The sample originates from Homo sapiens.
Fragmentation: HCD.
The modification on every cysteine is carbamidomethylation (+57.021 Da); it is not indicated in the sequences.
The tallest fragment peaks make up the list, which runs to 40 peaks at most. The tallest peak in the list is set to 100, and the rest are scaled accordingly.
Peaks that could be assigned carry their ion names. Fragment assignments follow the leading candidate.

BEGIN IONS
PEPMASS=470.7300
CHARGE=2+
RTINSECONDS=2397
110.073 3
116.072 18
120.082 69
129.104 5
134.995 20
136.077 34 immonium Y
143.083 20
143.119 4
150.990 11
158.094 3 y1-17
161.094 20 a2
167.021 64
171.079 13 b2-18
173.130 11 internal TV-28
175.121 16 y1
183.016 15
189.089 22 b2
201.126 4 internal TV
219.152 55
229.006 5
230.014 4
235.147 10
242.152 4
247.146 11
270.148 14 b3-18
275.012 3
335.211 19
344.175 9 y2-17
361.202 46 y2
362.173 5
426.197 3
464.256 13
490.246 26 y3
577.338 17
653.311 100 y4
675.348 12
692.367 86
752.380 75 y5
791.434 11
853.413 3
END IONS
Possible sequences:
- STVYEWR: 99%
Formula: C43H61N11O13
Calculated monoisotopic mass: 939.4450 Da
Species: Homo sapiens
Observed mass: 939.445 Da